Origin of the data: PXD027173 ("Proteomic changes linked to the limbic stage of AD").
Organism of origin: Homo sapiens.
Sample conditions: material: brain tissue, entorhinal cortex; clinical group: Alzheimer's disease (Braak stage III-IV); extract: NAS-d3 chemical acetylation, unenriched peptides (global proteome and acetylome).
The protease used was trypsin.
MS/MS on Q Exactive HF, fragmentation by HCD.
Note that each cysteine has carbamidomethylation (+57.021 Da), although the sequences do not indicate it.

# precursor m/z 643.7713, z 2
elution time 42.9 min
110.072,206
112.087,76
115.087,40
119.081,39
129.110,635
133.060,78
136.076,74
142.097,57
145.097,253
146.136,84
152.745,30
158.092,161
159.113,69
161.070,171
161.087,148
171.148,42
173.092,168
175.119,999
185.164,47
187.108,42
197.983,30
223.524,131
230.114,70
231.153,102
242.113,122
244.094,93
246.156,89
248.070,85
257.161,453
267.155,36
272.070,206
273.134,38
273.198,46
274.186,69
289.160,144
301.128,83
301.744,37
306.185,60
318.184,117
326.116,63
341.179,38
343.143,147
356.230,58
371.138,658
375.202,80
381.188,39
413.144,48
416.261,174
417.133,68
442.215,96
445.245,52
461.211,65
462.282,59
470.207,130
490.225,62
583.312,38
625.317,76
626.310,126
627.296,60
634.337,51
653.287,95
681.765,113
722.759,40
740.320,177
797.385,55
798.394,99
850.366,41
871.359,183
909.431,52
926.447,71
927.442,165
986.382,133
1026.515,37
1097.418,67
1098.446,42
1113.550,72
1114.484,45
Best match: TAQDMSYDEAR
P(correct): 99%
Runners-up: none in contention
Mods: none; Intensity explained: 29%; Cleavages seen: 9 of 10; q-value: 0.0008; Protein: Spectrin beta chain, non-erythrocytic 1 (SPTBN1, Q01082); Protein positions: 1297-1307; Precursor neutral mass: 1285.528 Da; Peptide ends: one end was not made by the enzyme; Stretches of unproven order: T1-A2
Matched peaks: 112.09 -> Imm-R-NH3 | 136.08 -> Imm-Y | 145.10 -> a2 | 158.09 -> y1-NH3 | 173.09 -> b2 | 175.12 -> y1 | 246.16 -> y2 | 375.20 -> y3 | 490.23 -> y4 | 653.29 -> y5 | 740.32 -> y6 | 871.36 -> y7 | 986.38 -> y8 | 1097.42 -> y9-NH3